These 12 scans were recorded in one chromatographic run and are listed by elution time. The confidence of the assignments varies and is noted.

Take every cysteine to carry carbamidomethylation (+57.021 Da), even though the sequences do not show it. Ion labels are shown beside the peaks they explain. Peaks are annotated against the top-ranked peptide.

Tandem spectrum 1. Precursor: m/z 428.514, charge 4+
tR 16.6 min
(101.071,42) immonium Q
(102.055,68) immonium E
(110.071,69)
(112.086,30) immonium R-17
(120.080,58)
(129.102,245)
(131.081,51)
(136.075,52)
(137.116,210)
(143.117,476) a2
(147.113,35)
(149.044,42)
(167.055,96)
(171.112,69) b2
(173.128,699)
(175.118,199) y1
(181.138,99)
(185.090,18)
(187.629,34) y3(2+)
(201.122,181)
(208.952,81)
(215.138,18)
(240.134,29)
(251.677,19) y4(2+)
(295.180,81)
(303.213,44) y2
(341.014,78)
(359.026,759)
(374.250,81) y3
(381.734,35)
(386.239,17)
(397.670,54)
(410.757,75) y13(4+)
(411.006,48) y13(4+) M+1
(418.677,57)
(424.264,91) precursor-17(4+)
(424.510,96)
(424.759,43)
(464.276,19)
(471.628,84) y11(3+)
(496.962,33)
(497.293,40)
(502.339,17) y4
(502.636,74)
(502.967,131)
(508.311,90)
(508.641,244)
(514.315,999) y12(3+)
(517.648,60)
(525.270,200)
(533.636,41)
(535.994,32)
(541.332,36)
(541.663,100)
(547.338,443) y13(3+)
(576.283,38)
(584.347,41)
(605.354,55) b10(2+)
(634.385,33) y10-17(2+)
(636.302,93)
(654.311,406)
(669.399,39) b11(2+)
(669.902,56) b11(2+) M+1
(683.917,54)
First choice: AVQKLRREVEKAKR
Reliability: 99%
Other possibilities: nothing close
Modified residues: none
Molecular formula: C73H135N27O20
Calculated monoisotopic mass: 1710.0377 Da
Species: Homo sapiens

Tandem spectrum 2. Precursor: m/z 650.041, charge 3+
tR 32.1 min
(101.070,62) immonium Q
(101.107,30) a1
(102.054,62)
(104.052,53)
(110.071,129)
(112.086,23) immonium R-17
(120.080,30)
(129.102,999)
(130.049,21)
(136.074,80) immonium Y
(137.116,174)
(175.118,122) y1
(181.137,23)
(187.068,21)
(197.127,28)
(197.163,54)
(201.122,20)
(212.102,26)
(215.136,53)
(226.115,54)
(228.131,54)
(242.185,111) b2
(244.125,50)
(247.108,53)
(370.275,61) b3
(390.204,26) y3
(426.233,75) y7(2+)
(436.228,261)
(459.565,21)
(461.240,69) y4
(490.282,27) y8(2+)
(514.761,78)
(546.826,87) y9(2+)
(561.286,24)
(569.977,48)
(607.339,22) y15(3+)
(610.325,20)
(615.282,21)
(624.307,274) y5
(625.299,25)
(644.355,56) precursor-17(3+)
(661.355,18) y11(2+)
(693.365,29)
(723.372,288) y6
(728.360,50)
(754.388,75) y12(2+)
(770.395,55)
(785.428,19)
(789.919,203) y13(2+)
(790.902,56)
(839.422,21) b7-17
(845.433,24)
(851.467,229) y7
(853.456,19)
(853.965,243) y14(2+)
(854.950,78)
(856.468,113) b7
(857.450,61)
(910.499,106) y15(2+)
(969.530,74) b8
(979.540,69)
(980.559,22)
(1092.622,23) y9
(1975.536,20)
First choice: KLKAWNDIKKVYASQR
Reliability: 99%
Other possibilities: nothing close
Modified residues: none
Molecular formula: C89H146N26O23
Calculated monoisotopic mass: 1947.1054 Da
Species: Homo sapiens

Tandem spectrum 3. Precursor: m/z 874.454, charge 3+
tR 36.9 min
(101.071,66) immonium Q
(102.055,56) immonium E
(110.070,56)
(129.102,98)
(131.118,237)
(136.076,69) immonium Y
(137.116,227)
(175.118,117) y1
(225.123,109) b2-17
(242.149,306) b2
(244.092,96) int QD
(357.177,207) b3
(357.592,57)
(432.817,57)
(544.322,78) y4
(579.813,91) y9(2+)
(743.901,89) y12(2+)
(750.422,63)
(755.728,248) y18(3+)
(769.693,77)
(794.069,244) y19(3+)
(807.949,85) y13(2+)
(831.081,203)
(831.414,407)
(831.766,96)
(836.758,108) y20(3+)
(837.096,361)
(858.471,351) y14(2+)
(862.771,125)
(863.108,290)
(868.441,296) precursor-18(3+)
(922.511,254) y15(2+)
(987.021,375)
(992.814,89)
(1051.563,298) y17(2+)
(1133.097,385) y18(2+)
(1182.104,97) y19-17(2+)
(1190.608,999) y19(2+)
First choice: LQDYEEKTKKAERELSEQIQR
Reliability: 99%
Other possibilities: nothing close
Modified residues: none
Molecular formula: C111H185N33O40
Calculated monoisotopic mass: 2620.3457 Da
Species: Homo sapiens

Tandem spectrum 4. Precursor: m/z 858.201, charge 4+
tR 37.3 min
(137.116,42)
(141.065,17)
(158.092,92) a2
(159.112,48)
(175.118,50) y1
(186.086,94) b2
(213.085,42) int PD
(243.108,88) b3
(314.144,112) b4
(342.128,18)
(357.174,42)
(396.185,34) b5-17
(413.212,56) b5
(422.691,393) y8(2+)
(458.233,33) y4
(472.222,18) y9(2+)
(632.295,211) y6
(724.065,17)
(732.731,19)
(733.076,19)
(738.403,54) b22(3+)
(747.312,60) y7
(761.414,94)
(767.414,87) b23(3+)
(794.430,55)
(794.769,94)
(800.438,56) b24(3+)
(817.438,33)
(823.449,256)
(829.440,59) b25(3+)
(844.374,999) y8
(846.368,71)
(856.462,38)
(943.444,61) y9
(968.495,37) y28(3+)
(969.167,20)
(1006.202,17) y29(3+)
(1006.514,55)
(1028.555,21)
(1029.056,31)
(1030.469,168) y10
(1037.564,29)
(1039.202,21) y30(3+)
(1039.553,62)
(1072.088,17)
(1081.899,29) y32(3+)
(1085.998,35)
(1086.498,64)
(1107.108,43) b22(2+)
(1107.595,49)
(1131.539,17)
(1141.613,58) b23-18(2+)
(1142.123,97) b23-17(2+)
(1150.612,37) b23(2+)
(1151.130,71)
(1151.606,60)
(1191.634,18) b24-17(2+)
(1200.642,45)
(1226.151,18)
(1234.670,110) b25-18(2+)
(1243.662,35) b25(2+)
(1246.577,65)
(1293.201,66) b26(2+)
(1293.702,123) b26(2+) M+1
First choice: NAGAVIGKGGKNIKALRTDYNASVSVPDSSGPER selected as M+1
Reliability: 65%
Other possibilities: NAGAVIGKGGKN[+0.9840]IKALRTDYNASVSVPDSSGPER [10%]; NAGAVIGKGGKNIKALRTDYN[+0.9840]ASVSVPDSSGPER [10%]
Species: Homo sapiens

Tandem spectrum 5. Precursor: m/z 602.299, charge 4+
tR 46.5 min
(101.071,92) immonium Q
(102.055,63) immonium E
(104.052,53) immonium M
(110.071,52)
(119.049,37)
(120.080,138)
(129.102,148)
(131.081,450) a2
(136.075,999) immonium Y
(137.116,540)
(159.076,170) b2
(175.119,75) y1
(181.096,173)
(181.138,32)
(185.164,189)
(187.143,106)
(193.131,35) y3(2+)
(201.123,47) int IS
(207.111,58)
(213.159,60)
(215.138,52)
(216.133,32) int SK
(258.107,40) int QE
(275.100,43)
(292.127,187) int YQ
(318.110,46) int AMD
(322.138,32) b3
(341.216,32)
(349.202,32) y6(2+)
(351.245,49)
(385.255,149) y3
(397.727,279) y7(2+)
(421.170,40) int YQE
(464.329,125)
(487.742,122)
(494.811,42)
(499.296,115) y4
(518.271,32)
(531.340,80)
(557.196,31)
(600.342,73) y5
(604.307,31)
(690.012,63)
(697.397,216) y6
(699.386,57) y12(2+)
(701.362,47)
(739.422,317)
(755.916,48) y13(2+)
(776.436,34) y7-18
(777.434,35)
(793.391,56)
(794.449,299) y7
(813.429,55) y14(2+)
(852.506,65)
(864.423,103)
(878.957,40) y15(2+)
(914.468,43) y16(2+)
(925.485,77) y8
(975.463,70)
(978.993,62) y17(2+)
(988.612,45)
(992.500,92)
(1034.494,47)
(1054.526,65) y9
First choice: SAYQEAMDISKKEMPPTNPIR
Reliability: 99%
Other possibilities: nothing close
Modified residues: none
Molecular formula: C103H168N28O34S2
Calculated monoisotopic mass: 2405.1719 Da
Species: Homo sapiens

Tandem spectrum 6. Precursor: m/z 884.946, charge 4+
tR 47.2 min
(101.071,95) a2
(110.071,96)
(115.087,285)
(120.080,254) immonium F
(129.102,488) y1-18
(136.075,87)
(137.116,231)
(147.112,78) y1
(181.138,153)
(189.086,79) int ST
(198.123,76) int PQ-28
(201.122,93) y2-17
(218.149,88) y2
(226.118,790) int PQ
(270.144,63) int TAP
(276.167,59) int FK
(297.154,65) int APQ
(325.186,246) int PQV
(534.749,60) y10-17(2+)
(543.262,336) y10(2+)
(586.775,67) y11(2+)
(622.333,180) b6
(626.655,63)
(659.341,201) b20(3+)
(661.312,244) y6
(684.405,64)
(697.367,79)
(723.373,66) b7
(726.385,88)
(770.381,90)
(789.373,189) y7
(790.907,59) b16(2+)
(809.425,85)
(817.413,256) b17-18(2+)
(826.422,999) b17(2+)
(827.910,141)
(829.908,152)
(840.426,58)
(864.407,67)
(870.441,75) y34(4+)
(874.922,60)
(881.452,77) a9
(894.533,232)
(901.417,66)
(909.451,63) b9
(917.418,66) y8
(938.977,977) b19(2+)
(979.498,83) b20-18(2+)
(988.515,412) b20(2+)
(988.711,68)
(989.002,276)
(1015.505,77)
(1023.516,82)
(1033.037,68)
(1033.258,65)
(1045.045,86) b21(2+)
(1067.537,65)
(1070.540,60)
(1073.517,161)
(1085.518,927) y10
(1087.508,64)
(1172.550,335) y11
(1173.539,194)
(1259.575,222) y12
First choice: GAFKAFTGEGQKLGSTAPQVLSTSSPAQQAENEAK selected as M+1
Reliability: 90%
Other possibilities: nothing close
Modified residues: none
Molecular formula: C152H243N43O54
Calculated monoisotopic mass: 3534.7591 Da
Species: Homo sapiens

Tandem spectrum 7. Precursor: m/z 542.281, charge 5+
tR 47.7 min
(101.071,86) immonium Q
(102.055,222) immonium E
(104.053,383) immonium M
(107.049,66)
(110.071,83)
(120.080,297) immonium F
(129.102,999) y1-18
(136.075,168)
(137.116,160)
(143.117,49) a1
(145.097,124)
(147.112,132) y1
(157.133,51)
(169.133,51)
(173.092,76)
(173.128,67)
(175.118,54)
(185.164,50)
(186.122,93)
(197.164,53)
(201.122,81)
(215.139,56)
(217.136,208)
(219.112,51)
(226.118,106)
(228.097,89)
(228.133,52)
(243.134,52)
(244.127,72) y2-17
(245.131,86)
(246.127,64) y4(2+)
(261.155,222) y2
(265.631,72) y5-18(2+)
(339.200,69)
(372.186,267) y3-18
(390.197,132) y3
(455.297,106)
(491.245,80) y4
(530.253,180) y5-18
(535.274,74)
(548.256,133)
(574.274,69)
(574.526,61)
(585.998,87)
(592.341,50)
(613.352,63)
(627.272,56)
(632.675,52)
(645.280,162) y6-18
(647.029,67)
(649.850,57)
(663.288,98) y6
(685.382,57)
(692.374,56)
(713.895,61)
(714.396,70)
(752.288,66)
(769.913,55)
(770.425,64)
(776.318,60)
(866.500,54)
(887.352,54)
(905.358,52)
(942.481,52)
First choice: [+42.0106]-KLSVVDQEKVDKFMIELDGTENK
Reliability: 60%
Other possibilities: nothing close

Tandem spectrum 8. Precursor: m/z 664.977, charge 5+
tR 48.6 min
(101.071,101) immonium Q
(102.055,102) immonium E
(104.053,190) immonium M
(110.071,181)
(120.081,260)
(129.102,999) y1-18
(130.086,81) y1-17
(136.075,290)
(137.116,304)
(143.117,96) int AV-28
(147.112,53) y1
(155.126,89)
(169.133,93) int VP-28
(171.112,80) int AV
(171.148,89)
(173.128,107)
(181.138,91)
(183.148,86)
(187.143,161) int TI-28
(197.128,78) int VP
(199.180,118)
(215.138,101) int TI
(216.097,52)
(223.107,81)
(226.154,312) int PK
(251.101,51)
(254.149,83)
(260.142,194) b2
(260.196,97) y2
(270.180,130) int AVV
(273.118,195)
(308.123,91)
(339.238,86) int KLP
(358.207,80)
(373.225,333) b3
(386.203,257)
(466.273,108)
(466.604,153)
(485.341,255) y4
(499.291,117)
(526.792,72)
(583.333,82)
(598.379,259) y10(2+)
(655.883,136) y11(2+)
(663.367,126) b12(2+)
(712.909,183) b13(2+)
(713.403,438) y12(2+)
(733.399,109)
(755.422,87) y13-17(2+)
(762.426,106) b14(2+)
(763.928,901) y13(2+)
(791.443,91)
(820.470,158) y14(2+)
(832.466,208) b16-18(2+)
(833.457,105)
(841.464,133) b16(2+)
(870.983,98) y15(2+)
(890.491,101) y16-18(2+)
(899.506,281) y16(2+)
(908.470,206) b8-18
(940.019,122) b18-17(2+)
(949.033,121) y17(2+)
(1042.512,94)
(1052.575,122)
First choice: MKLPGRENKTAVVVGTITDDVRVQEVPKLK
Reliability: 90%
Other possibilities: nothing close
Modified residues: none
Molecular formula: C145H254N42O44S
Calculated monoisotopic mass: 3319.8650 Da
Species: Homo sapiens

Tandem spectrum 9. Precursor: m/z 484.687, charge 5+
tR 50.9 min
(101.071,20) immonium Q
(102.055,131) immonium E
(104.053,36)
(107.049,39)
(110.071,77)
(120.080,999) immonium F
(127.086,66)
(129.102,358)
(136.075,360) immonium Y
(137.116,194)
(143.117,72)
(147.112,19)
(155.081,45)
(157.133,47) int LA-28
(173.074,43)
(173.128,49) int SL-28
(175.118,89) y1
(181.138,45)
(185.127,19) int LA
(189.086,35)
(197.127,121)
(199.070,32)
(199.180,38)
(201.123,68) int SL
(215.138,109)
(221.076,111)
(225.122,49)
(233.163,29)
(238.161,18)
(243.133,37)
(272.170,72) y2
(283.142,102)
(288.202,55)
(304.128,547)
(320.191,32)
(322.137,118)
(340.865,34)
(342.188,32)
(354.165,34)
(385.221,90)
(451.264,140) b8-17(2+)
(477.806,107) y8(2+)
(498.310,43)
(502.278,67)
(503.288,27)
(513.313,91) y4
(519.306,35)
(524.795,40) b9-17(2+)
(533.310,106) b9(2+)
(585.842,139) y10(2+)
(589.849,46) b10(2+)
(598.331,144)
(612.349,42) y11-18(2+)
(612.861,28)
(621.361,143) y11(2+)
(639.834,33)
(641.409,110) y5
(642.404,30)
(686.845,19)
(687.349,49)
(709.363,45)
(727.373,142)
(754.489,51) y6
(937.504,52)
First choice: KLAKKYDAFLASESLIKQIPR
Reliability: 90%
Other possibilities: nothing close
Modified residues: none
Molecular formula: C112H187N29O30
Calculated monoisotopic mass: 2418.3999 Da
Species: Homo sapiens

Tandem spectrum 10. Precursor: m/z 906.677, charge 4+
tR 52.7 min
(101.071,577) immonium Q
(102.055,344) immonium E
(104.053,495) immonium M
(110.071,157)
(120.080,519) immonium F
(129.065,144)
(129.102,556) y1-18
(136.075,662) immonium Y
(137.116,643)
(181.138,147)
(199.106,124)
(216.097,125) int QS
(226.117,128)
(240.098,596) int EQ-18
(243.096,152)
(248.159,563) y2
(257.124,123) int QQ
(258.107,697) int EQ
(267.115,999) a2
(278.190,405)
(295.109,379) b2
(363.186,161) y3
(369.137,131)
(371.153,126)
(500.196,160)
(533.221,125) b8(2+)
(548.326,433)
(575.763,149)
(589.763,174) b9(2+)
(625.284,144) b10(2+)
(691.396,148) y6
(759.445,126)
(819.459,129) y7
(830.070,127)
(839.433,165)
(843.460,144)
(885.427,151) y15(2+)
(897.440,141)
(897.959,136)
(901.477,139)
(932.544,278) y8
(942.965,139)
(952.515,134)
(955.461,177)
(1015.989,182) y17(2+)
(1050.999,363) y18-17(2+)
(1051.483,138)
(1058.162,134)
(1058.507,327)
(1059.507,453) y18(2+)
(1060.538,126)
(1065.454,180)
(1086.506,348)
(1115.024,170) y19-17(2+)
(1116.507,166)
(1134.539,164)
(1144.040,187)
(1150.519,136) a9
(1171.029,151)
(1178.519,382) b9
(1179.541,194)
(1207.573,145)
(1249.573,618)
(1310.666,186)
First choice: MYEQQRDNLAQQSFNMEQANYTIQSLKDTK selected as M+1
Reliability: 90%
Other possibilities: nothing close
Modified residues: none
Molecular formula: C153H240N44O54S2
Calculated monoisotopic mass: 3621.6828 Da
Species: Homo sapiens

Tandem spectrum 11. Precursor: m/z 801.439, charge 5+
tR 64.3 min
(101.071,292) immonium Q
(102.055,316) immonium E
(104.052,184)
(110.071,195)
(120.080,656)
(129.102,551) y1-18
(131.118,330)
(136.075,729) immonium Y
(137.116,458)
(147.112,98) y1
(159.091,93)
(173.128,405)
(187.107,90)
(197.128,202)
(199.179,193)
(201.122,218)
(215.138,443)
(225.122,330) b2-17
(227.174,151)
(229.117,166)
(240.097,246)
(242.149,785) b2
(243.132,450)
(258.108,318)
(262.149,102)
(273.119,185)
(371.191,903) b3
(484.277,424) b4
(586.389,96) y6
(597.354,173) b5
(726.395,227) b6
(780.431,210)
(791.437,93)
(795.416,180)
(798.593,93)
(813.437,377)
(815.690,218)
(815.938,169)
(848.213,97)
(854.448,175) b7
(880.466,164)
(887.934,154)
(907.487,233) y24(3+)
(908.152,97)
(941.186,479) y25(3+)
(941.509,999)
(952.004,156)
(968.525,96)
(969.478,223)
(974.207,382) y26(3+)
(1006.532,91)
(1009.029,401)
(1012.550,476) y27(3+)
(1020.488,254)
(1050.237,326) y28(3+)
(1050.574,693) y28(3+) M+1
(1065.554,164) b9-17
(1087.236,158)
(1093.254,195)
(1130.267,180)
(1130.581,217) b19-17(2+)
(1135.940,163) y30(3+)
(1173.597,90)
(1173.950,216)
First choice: IQEIIEQLDVTTSEYEKEKLNERLAKLSDGVAVLK selected as M+1
Reliability: 90%
Other possibilities: nothing close
Modified residues: none
Molecular formula: C176H297N45O60
Calculated monoisotopic mass: 4001.1572 Da
Species: Homo sapiens

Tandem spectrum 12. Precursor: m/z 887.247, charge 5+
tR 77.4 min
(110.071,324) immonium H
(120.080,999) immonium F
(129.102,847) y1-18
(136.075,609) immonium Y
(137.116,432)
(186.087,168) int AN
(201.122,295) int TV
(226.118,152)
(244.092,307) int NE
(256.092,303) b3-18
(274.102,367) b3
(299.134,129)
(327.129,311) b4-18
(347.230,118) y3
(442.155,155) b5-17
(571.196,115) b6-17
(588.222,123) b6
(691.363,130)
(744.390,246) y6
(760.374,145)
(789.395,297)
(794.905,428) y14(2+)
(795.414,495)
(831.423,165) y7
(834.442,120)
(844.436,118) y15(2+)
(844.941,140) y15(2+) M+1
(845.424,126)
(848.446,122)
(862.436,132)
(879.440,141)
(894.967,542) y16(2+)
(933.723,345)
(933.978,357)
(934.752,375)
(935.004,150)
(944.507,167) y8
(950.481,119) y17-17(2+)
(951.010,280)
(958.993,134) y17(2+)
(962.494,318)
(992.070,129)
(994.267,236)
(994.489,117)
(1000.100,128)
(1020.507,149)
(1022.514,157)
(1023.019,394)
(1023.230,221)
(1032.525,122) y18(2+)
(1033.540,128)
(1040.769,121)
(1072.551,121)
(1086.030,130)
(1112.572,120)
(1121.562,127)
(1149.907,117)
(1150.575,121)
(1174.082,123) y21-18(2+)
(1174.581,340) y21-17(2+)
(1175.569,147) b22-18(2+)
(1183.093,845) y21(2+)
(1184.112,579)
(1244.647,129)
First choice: GDTANEIGQVLHFENVKDVPFGFQTVTSDVNKLSSFYSLK selected as M+1
Reliability: 85%
Other possibilities: nothing close
Modified residues: none
Molecular formula: C200H304N50O64
Calculated monoisotopic mass: 4430.2070 Da
Species: Homo sapiens

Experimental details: The sample comes from Homo sapiens. The proteins underwent trypsin digestion. For these spectra the fragmentation method was HCD.